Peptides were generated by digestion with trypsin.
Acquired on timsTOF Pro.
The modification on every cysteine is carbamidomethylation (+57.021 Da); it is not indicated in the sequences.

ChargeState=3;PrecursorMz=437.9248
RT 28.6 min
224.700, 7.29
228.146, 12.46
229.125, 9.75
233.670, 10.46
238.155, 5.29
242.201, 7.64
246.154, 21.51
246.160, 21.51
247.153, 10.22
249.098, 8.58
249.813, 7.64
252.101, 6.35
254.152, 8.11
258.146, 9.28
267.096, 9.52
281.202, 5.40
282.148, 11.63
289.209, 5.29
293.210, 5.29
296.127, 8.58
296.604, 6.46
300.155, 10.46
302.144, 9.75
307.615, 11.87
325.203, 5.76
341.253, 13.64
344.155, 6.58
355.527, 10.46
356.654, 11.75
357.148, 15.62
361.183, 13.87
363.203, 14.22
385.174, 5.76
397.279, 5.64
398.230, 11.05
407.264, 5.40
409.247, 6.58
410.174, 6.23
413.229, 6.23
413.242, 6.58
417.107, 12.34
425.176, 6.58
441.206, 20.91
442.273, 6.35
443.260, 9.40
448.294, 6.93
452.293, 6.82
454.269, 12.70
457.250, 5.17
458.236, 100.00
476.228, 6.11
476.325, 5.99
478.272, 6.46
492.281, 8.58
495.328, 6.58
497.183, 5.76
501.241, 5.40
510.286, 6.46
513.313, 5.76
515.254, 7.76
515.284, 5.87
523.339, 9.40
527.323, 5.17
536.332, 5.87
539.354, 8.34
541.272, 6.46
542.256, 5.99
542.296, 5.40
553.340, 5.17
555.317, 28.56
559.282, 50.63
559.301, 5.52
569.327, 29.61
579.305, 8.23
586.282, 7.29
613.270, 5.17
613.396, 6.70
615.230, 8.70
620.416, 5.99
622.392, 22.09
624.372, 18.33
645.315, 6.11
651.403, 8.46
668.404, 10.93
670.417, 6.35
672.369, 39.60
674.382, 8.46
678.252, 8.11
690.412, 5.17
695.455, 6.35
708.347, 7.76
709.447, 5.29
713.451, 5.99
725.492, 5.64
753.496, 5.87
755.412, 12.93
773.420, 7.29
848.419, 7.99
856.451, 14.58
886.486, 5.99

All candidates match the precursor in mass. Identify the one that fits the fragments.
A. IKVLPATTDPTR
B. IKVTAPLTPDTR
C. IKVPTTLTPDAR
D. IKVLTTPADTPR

C. Compare the matched b and y ions: 2 for A, 2 for B, 10 for C and 4 for D.

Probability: 99%
What each peak is:
m/z 246.15: y2
m/z 361.18: y3
m/z 458.24: y4
m/z 559.28: y5
m/z 672.37: y6
m/z 773.42: y7
m/z 341.25: b3
m/z 539.35: b5
m/z 753.50: b7
m/z 569.33: b11^2
m/z 228.15: y2-H2O
m/z 229.13: y2-NH3
m/z 344.16: y3-NH3
m/z 441.21: y4-NH3
m/z 541.27: y5-H2O
m/z 542.26: y5-NH3
m/z 755.41: y7-H2O
m/z 856.45: y8-H2O
m/z 622.39: b6-H2O
m/z 725.49: a7
m/z 300.16: internal-PTT
m/z 385.17: internal-TPDA
m/z 413.24: internal-PTTL